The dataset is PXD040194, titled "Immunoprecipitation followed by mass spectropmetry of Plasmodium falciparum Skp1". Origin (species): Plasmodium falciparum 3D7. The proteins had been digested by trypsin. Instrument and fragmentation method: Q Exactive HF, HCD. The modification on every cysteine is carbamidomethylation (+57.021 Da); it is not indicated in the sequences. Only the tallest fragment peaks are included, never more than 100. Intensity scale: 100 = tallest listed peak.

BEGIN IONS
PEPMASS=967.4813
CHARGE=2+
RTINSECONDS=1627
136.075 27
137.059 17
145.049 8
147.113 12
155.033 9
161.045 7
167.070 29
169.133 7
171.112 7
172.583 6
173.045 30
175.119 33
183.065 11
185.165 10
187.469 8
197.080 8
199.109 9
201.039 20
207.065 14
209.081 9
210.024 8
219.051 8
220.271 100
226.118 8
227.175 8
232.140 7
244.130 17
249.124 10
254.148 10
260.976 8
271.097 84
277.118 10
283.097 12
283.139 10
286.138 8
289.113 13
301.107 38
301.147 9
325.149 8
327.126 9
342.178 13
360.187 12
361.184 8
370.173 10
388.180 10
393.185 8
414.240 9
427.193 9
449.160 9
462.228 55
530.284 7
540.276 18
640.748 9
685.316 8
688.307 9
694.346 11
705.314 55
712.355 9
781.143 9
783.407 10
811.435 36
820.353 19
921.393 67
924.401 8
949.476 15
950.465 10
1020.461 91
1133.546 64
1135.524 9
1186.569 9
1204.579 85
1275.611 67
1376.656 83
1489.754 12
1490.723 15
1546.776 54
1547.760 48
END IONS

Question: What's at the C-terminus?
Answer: The residue is arginine (R).

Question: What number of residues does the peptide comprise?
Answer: 20 amino acid residues.

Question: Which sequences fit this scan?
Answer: GSSGVGLTAAIVTDQDTGER
Assignment confidence: 99%

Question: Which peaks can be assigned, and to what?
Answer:
- y9, 1020.461
- y11, 1204.579
- y13, 1376.656
- y8, 921.393
- y12, 1275.611
- y10, 1133.546
- y4, 462.228
- y6, 705.314
- y15, 1546.776
- y1, 175.119
- y7, 820.353
- b7-H2O, 540.276
- internal SGV, 244.130
- b4, 289.113
- a5, 360.187
- y14, 1489.754
- b5-H2O, 370.173
- b5, 388.180
- b10-H2O, 783.407
- b6-H2O, 427.193
- b9-H2O, 712.355
- y11-H2O, 1186.569
- internal SGV-H2O, 226.118
- y3, 361.184
- internal GL, 171.112

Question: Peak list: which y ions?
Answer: y1, y3, y4, y6, y7, y8, y9, y10, y11, y12, y13, y14 and y15.

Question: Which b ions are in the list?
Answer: b4 and b5.